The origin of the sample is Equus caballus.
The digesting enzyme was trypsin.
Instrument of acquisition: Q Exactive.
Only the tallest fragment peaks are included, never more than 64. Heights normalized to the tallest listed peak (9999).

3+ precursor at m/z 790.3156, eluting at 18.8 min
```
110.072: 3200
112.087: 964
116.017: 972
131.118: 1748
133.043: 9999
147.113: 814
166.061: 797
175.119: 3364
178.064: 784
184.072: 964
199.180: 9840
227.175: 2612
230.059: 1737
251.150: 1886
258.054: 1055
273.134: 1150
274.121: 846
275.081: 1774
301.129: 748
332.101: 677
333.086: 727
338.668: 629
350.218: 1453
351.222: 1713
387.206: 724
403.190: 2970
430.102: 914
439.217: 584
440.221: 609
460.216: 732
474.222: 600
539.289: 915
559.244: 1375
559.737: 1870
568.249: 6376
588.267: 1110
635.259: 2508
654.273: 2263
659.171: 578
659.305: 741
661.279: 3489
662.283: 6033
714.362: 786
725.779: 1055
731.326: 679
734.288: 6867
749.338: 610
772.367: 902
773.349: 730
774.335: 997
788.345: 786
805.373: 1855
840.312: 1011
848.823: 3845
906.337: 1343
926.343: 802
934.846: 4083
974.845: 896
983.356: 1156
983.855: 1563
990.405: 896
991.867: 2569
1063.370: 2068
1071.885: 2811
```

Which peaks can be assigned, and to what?
- 175.119: y1 +R
- 338.668: y5²⁺
- 805.373: y6 +E
- 403.190: y6²⁺
- 568.249: y9²⁺ +QSD
- 654.273: y11²⁺ +GD
- 734.288: y12²⁺ +C(cam)
- 848.823: y14²⁺ +ND
- 906.337: y15²⁺ +D
- 934.846: y16²⁺ +G
- 991.867: y17²⁺ +N
- 1071.885: y18²⁺ +C(cam)
- 227.175: b2 +LL
- 387.206: b3 +C(cam)
- 474.222: y3-NH3
- 588.267: y4-NH3
- 659.305: y5-NH3
- 788.345: y6-NH3
- 990.405: y8-NH3
- 559.244: y9-H2O²⁺
- 559.737: y9-NH3²⁺
- 725.779: y12-NH3²⁺
- 840.312: y14-NH3²⁺
- 983.356: y17-NH3²⁺
- 1063.370: y18-NH3²⁺
- 199.180: a2
- 274.121: int. LC(cam)
- 275.081: int. C(cam)N
- 332.101: int. C(cam)NG
- 333.086: int. DC(cam)G
- 112.087: immonium R-NH3
- 133.043: immonium C(cam)
- 983.855: y17-NH3²⁺ iso1

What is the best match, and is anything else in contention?
LLC(cam)NGDNDC(cam)GDQSDEANC(cam)RR
Confidence: confident

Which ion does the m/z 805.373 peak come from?
It is y6 at m/z 805.373: the last 6 residues (EANCRR), charge 1+.

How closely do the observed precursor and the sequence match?
Since the calculated m/z is 790.3148, the error works out to +1.0 ppm.

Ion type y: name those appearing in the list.
y1, y5, y6, y9, y11, y12, y14, y15, y16, y17 and y18.

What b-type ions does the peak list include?
b2 and b3.